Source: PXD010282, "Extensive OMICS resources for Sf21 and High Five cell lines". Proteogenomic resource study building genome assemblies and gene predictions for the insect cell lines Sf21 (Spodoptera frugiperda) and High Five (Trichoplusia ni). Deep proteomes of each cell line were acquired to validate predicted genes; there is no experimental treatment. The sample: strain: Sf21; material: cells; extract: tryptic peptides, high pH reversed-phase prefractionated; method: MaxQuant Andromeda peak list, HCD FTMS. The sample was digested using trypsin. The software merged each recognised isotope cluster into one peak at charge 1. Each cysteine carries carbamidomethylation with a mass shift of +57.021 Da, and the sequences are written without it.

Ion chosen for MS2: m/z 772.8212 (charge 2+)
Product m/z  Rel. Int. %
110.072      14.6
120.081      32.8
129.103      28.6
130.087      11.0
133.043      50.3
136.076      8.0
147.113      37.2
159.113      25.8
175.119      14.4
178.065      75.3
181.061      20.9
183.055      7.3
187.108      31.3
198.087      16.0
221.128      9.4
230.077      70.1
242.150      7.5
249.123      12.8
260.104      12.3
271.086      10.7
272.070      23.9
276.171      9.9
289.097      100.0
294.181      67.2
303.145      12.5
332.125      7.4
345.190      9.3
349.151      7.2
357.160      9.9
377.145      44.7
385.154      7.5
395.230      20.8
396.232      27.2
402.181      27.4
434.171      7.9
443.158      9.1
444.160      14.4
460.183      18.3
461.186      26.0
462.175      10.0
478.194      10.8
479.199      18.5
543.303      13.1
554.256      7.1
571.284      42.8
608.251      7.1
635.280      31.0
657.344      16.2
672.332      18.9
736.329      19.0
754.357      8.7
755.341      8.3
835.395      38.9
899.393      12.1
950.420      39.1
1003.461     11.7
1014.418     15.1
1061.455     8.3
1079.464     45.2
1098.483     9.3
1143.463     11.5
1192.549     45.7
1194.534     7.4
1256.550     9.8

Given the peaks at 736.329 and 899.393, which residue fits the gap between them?
The interval measures 163.064 and matches tyrosine (Y), residue mass 163.063.

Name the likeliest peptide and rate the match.
CQLEDYTPESM(ox)R 0.99

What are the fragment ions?
a1 (133.04); imm. Y (136.08); y1 (175.12); b2-H2O (271.09); b2-NH3 (272.07); b2 (289.10); y3-CH4SO (345.19); b3-NH3 (385.15); b3 (402.18); y5-CH4SO (571.28); y5 (635.28); y6-CH4SO (672.33); y6 (736.33); y7-CH4SO (835.40); y7 (899.39); y8-CH4SO (950.42); y8 (1014.42); y9-CH4SO (1079.46); y9 (1143.46); y10-CH4SO (1192.55); y10 (1256.55)